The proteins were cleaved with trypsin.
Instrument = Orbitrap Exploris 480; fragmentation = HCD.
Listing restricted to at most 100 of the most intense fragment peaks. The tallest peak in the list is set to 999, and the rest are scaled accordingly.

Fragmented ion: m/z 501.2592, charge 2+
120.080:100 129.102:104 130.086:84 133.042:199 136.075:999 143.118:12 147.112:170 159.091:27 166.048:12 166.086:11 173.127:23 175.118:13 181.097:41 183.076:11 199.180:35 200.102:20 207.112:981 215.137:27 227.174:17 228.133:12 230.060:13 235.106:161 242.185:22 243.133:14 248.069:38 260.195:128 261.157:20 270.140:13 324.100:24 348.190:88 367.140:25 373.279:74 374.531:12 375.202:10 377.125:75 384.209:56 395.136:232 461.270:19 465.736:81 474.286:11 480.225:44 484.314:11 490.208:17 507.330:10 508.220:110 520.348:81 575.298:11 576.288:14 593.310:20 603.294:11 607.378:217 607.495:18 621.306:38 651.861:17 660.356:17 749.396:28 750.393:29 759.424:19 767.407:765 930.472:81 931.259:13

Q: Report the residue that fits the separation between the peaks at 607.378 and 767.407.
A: Between the peaks lies a gap of 160.029, matching cysteine (C) with carbamidomethylation, for which the residue mass is 160.031.

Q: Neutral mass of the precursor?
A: First m/z − 1.00728, then × 2: 1000.504 Da.

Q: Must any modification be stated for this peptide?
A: Yes: carbamidomethylation on C3.

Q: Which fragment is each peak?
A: 147.112 -> y1 +K; 260.195 -> y2 +L; 373.279 -> y3 +L; 520.348 -> y4 +F; 607.378 -> y5 +S; 767.407 -> y6 +C[Carbamidomethyl]; 384.209 -> y6(2+); 930.472 -> y7 +Y; 465.736 -> y7(2+); 235.106 -> b2 +AY; 395.136 -> b3 +C[Carbamidomethyl]; 129.102 -> y1-H2O; 130.086 -> y1-NH3; 242.185 -> y2-H2O; 749.396 -> y6-H2O; 375.202 -> y6-H2O(2+); 377.125 -> b3-H2O; 207.112 -> a2; 367.140 -> a3; 199.180 -> LL-CO internal; 227.174 -> LL internal; 230.060 -> C[Carbamidomethyl]S-H2O internal; 248.069 -> C[Carbamidomethyl]S internal; 261.157 -> FL internal; 324.100 -> YC[Carbamidomethyl] internal; 348.190 -> SFL internal; 461.270 -> SFLL internal; 508.220 -> C[Carbamidomethyl]SFL internal; 120.080 -> Imm-F; 133.042 -> Imm-C(cam); 136.075 -> Imm-Y

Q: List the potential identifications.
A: AYC[Carbamidomethyl]SFLLK
Estimated probability: 99%

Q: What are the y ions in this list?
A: y1, y2, y3, y4, y5, y6 and y7.